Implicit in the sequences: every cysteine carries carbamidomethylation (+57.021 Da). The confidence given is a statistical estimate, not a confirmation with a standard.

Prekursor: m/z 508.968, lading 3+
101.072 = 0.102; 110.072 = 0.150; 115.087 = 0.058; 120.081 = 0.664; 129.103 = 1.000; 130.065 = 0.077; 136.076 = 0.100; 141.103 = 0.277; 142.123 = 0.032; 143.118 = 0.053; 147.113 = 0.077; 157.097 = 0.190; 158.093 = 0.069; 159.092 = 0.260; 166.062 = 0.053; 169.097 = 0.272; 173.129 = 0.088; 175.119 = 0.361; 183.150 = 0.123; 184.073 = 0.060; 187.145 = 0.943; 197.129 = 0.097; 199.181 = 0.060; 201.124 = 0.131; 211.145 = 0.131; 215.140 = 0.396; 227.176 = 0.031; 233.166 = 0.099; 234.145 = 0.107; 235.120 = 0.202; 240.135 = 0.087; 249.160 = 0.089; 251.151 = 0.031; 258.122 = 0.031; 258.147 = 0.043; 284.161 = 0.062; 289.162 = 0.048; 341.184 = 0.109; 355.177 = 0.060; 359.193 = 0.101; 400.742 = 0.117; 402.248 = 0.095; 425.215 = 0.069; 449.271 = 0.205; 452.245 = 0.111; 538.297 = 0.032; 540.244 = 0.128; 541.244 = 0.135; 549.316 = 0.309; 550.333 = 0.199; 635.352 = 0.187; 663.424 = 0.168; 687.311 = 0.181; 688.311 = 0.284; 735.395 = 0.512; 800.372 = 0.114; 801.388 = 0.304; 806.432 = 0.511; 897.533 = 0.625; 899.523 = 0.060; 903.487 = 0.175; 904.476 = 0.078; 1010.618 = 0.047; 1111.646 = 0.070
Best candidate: GVGSITLPHLYIVR
Certainty: very strong, 99%
Other candidates: none in contention
PTMs: none
Molecular formula: C71H117N19O18
Intensity explained: 30%
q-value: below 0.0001
From protein: Protein transport protein sec24 (sec24, Q7S4P3)
Position in protein: 898-911
Observed mass: 1523.882 Da
Order not shown by the fragments: G1-V2, G3-I5, Y11-V13
Identified fragments: {"y1": 175.12, "y4": 550.33, "y5": 663.42, "y6^2": 400.74, "y7": 897.53, "y7^2": 449.27, "y8": 1010.62, "y9": 1111.65, "b2": 157.10, "y1-NH3": 158.09, "a2": 129.10, "internal GSI-H2O": 240.14, "internal GSI": 258.15, "internal GSIT": 359.19, "imm H": 110.07, "imm Y": 136.08}

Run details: The sample was obtained from Neurospora crassa. The sample: strain: FGSC 2489; genotype: wild type; medium: Vogel's salts, pre-grown on 2% sucrose; treatment: D-xylose; dose: 2 mM; time: 2 minute. The digesting enzyme was trypsin. Recorded on Q Exactive.